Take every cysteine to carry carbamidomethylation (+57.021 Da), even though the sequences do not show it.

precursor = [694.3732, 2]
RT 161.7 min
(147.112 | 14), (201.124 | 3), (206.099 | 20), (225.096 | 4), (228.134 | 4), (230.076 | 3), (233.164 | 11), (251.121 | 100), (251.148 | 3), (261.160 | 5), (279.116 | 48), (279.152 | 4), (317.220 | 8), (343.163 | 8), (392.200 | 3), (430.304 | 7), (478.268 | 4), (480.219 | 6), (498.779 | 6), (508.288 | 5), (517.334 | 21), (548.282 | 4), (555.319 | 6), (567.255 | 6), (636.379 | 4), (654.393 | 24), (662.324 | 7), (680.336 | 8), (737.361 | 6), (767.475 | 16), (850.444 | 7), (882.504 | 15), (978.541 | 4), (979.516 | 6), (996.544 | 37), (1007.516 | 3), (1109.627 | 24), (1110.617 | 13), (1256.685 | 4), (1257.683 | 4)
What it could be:
1. MFINDIHSLGLK (0.99)
Error: -0.8 ppm | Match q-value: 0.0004 | From protein: ABC-type transporter, periplasmic component (Rmet_3518, Q1LHI6) | Protein positions: 257-268 | Organism: Cupriavidus metallidurans | Precursor neutral mass: 1386.732 Da | Specificity: one end was not made by the enzyme
Peak labels: 147.112 is y1, 317.220 is y3, 430.304 is y4, 517.334 is y5, 654.393 is y6, 767.475 is y7, 882.504 is y8, 996.544 is y9, 498.779 is y9²⁺, 1109.627 is y10, 555.319 is y10²⁺, 279.116 is b2, 392.200 is b3, 636.379 is y6-H2O, 978.541 is y9-H2O, 979.516 is y9-NH3, 251.121 is a2, 201.124 is internal SL, 225.096 is internal HS, 228.134 is internal IN, 230.076 is internal ND, 233.164 is internal FI-CO, 251.148 is internal IH, 261.160 is internal FI, 343.163 is internal IND, 480.219 is internal NDIH

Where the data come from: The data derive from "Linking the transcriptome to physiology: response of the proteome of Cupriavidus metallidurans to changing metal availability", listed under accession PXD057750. Origin (species): Cupriavidus metallidurans CH34. Recorded for this sample: medium: Tris-buffered mineral salt medium with sodium gluconate. Proteins were proteolysed with trypsin. The measurements used Orbitrap Exploris 480 as the mass spectrometer and HCD for fragmentation.